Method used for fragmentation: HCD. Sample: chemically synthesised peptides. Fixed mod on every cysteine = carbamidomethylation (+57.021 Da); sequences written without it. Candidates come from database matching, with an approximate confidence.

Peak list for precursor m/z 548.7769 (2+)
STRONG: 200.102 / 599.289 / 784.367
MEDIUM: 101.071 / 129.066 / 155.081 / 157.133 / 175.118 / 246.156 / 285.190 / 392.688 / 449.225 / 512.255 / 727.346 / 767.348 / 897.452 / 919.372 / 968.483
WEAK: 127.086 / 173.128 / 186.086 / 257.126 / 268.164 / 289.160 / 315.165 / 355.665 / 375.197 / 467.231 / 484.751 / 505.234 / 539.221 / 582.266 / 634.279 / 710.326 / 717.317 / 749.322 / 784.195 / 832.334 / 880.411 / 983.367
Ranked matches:
  GAALGQSHEAR (0.99)
Modified residues: none
Elemental formula: C44H73N17O16
Monoisotopic mass: 1095.5421 Da
Mass error: -2.6 ppm
Share of listed intensity explained: 77%
Backbone bonds with an ion: 9 of 10
Peak identities: {"a2": 101.071, "b2": 129.066, "y1": 175.118, "GQ internal": 186.086, "b3": 200.102, "y2": 246.156, "y6-NH3++": 355.665, "y3": 375.197, "y7++": 392.688, "y8++": 449.225, "y9++": 484.751, "y4": 512.255, "y5-NH3": 582.266, "y5": 599.289, "y6-NH3": 710.326, "y6": 727.346, "y7-NH3": 767.348, "y7": 784.367, "y8": 897.452, "y9": 968.483}